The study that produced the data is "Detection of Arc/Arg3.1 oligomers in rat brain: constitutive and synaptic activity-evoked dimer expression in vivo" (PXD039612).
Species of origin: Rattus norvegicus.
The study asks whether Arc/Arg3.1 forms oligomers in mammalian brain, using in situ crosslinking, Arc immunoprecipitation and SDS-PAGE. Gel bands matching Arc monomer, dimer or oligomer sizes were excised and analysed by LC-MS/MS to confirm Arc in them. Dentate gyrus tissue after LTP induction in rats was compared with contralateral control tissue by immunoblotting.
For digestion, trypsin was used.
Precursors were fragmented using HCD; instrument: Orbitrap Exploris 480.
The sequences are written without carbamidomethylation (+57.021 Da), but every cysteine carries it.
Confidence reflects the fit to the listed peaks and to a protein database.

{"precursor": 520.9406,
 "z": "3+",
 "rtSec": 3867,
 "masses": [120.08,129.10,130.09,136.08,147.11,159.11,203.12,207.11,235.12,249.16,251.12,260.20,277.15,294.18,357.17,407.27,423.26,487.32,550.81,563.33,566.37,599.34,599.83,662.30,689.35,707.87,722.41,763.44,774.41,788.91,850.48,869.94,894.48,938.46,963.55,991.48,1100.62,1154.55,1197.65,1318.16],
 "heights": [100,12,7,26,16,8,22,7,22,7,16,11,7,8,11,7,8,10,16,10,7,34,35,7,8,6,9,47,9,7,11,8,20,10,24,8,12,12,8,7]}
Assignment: FSEPHLQDALYLK - 0.99
Modified residues: none
Chemical formula: C73H109N17O21
Calculated mass: 1559.7984 Da
Error: +1.0 ppm
Bonds covered: 8 of 12
Taxon: Rattus norvegicus
Ions assigned: 147.11: y1+; 260.20: y2+; 423.26: y3+; 722.41: y6+; 850.48: y7+; 963.55: y8+; 1100.62: y9+; 550.81: y9++; 1197.65: y10+; 599.34: y10++; 129.10: y1-H2O+; 130.09: y1-NH3+; 207.11: a2+; 235.12: int(PH); 249.16: int(LY-CO); 277.15: int(LY); 357.17: int(LQD); 120.08: immonium F; 136.08: immonium Y